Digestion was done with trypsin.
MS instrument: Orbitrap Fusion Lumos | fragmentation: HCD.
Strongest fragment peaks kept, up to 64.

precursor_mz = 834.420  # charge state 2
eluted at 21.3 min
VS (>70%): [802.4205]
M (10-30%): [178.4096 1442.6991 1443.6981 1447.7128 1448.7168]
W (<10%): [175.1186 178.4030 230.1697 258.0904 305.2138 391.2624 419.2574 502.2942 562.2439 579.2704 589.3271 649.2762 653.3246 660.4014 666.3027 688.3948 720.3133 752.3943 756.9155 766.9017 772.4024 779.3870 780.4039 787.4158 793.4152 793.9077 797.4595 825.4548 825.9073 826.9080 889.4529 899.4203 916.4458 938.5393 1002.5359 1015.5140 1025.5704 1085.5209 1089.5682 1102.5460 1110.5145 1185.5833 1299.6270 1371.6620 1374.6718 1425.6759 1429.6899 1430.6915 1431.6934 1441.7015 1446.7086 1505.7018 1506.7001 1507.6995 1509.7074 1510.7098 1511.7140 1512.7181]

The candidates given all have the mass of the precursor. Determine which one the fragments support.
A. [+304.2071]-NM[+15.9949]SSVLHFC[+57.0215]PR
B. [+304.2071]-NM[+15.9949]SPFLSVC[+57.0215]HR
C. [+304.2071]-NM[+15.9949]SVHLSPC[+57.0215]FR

(C)
b and y ions matched in the spectrum: 7 for A, 5 for B and 13 for C.

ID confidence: confident
Fragment annotation: 175.1186 = y1+, 579.2704 = y4+, 666.3027 = y5+, 779.3870 = y6+, 916.4458 = y7+, 1015.5140 = y8+, 1102.5460 = y9+, 419.2574 = b1+, 653.3246 = b3+, 752.3943 = b4+, 889.4529 = b5+, 1002.5359 = b6+, 1089.5682 = b7+, 562.2439 = y4-NH3+, 649.2762 = y5-NH3+, 899.4203 = y7-NH3+, 1085.5209 = y9-NH3+, 1185.5833 = y10-CH4SO+, 502.2942 = b2-CH4SO+, 589.3271 = b3-CH4SO+, 688.3948 = b4-CH4SO+, 825.4548 = b5-CH4SO+, 938.5393 = b6-CH4SO+, 1025.5704 = b7-CH4SO+, 391.2624 = a1+, 802.4205 = p-CH4SO++, 825.9073 = p-NH3++, 305.2138 = cleaved tag